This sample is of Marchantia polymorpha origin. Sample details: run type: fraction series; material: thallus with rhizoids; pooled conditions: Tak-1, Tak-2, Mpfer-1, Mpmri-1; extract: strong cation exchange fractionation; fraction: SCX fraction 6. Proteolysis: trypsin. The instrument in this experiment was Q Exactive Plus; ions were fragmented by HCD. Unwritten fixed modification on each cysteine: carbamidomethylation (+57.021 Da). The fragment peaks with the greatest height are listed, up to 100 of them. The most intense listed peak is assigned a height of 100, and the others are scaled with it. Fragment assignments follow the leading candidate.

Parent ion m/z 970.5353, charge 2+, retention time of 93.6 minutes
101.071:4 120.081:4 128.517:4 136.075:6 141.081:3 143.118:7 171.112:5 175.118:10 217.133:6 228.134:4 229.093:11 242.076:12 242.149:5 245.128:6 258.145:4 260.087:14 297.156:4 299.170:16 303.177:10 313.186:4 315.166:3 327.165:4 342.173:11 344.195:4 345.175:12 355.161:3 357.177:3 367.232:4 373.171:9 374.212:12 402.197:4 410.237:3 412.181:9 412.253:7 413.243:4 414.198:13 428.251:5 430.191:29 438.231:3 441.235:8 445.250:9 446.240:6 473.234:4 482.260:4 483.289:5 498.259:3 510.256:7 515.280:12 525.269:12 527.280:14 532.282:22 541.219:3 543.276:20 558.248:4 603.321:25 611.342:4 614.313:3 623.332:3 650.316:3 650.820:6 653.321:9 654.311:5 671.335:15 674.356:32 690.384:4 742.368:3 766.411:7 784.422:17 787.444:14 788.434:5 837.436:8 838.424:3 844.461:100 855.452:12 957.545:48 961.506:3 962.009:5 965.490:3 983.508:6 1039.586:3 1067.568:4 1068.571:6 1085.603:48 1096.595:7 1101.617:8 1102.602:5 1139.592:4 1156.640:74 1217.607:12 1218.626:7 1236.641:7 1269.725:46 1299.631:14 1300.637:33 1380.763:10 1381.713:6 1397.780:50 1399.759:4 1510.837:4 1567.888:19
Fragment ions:
| m/z | ion |
|---|---|
| 844.461 | y10 |
| 1156.640 | y13 |
| 1397.780 | y15 |
| 1085.603 | y12 |
| 957.545 | y11 |
| 1269.725 | y14 |
| 674.356 | y8 |
| 430.191 | b5 |
| 603.321 | y7 |
| 532.282 | y6 |
| 543.276 | b6 |
| 1567.888 | y17 |
| 784.422 | b8 |
| 299.170 | int GIQ |
| 671.335 | b7 |
| 787.444 | y9 |
| 260.087 | b3 |
| 345.175 | a4 |
| 515.280 | a6 |
| 242.076 | b3-H2O |
| 525.269 | b6-H2O |
| 855.452 | b9 |
| 374.212 | y4 |
| 303.177 | y3 |
| 175.118 | y1 |
| 1380.763 | y15-NH3 |
| 373.171 | b4 |
| 445.250 | y5 |
| 653.321 | b7-H2O |
| 412.181 | b5-H2O |
| 837.436 | b9-H2O |
| 1096.595 | b11 |
| 766.411 | b8-H2O |
| 143.118 | int GI-CO |
| 412.253 | int IGIQ |
| 983.508 | b10 |
| 1068.571 | y12-NH3 |
| 654.311 | b7-NH3 |
| 242.149 | int IQ |
| 171.112 | int GI |
| 962.009 | p-NH3^2 |
| 690.384 | y15-H2O^2 |
| 313.186 | int QLA |
| 228.134 | int GIG |
| 101.071 | imm. Q |
| 258.145 | int SGI |
| 402.197 | a5 |
| 838.424 | b9-NH3 |
| 355.161 | b4-H2O |
| 315.166 | int SGIG |
Proposed peptide: DSGIGIQLAQLGLAASAAGAR
Match confidence: firm, 99%
Modifications: none
Mass error: +3.8 ppm
Explained intensity: 74%
Backbone bonds with an ion: 17 of 20
Protein's organism: Marchantia polymorpha
Precursor neutral mass: 1939.056 Da
Order not fixed by the main ion series: D1-G3, G19-A20